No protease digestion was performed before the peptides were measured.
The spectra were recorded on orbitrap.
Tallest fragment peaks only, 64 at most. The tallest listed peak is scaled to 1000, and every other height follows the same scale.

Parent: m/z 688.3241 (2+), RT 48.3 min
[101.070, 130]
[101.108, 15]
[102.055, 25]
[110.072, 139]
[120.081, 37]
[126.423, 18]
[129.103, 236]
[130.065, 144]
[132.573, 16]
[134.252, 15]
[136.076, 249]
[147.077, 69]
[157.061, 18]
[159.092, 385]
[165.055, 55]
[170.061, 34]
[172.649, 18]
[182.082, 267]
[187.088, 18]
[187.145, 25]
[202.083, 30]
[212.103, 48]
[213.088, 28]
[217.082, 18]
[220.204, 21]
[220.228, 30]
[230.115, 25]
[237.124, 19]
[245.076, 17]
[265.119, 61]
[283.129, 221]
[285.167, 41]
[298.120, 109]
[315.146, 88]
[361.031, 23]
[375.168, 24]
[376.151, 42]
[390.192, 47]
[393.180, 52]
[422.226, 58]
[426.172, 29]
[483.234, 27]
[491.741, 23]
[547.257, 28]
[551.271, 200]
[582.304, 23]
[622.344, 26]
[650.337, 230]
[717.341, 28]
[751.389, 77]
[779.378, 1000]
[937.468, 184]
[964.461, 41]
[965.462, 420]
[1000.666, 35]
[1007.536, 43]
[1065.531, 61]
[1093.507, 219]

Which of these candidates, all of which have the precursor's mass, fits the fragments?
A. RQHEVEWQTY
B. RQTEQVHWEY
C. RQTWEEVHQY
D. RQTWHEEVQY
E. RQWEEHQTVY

Best fit: A

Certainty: near certain
Fragment matches:
y1	182.082
y2	283.129
b2	285.167
b3	422.226
b4	551.271
b5	650.337
b6	779.378
b6^2	390.192
b7	965.462
b7^2	483.234
b8	1093.507
b8^2	547.257
y2-H2O	265.119
y3-H2O	393.180
a5	622.344
a6	751.389
a7	937.468
internal QT-H2O	212.103
internal QT	230.115
internal WQ	315.146
Q immonium	101.070
E immonium	102.055
H immonium	110.072
Y immonium	136.076
W immonium	159.092